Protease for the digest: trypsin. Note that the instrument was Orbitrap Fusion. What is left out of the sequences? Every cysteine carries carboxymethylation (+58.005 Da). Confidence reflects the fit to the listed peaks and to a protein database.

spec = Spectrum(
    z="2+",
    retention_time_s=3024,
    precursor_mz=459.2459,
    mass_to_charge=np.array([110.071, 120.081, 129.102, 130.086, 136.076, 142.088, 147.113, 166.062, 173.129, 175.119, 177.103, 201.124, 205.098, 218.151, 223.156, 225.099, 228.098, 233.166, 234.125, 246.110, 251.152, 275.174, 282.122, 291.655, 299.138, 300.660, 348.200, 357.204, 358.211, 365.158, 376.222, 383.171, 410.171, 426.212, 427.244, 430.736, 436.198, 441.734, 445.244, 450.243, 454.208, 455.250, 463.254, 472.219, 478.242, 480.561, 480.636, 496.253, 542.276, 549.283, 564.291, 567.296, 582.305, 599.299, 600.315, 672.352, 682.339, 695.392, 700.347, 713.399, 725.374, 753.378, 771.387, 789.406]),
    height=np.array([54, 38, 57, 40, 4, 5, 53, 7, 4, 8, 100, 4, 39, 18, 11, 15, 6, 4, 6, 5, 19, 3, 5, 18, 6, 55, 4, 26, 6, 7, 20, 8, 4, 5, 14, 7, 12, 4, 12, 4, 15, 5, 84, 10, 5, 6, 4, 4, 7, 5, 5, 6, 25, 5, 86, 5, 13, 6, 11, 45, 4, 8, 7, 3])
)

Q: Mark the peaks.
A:
- imm H, 110.071
- imm F, 120.081
- y1-H2O, 129.102
- y1-NH3, 130.086
- y1, 147.113
- a2, 177.103
- y2-NH3, 201.124
- b2, 205.098
- y2, 218.151
- LH-CO internal, 223.156
- HS internal, 225.099
- SGT-H2O internal, 228.098
- SGT internal, 246.110
- LH internal, 251.152
- HSG internal, 282.122
- y6-H2O^2, 291.655
- y6^2, 300.660
- y7-H2O^2, 348.200
- y7^2, 357.204
- y4-H2O, 358.211
- y4, 376.222
- HSGT internal, 383.171
- y8^2, 430.736
- y5-H2O, 445.244
- precursor-H2O^2, 450.243
- y5, 463.254
- b5, 542.276
- y6-H2O, 582.305
- b6, 599.299
- y6, 600.315
- a7, 672.352
- b7-H2O, 682.339
- y7-H2O, 695.392
- b7, 700.347
- y7, 713.399
- b8-H2O, 753.378
- b8, 771.387

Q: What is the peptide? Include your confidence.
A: GFLHSGTAK (0.99)

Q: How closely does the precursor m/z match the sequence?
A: The theoretical m/z is 459.2456, which gives an error of +0.6 ppm.